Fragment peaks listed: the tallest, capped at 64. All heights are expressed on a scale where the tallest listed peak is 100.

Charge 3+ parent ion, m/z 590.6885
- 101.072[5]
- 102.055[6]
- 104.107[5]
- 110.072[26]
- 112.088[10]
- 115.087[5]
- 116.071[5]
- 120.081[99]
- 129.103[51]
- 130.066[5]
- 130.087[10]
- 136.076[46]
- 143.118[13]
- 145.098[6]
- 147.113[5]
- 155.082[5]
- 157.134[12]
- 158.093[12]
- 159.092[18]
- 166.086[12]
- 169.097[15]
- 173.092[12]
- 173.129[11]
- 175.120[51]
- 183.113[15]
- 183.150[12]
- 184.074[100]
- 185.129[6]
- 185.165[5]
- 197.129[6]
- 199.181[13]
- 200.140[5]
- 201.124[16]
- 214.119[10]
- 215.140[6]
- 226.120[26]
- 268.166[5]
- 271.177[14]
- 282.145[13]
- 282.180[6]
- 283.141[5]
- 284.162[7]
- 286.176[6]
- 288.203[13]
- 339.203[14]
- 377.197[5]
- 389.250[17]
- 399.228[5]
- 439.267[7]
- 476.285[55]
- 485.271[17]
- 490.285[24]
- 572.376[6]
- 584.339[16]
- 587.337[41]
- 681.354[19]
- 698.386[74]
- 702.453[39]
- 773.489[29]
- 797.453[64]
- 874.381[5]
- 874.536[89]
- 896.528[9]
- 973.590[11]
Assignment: KAAVDVNVVTALLSTLR - high
PTMs: none | Mass error: +1.5 ppm | Matched intensity: 54% | Source protein: HEAT repeat containing protein (NCU08993, Q7S2X7) | Position in protein: 907-923 | Species: Neurospora crassa
Ions assigned:
y8+	874.536
b7+	698.386
b8+	797.453
y4+	476.285
y1+	175.120
y6+	702.453
y7+	773.489
b10-H2O++	490.285
b7-NH3+	681.354
y3+	389.250
b5+	485.271
b6+	584.339
int(VT)	201.124
b2-NH3+	183.113
b3+	271.177
y2+	288.203
y1-NH3+	158.093
int(AL-CO)	157.134
int(TA)	173.092
int(VT-CO)	173.129
y9+	973.590
int(VN)	214.119
immonium R-NH3	112.088
b9+	896.528
b6-NH3++	284.162
int(TA-CO)	145.098
int(TL-H2O)	197.129
int(TL)	215.140
int(TAL)	286.176
int(AL)	185.129
b8++	399.228
int(TA-H2O)	155.082
int(TAL-H2O)	268.166
b2+	200.140

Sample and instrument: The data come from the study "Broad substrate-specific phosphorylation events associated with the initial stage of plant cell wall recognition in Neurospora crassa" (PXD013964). Origin (species): Neurospora crassa. The peptides result from digestion with trypsin. MS instrument: Q Exactive.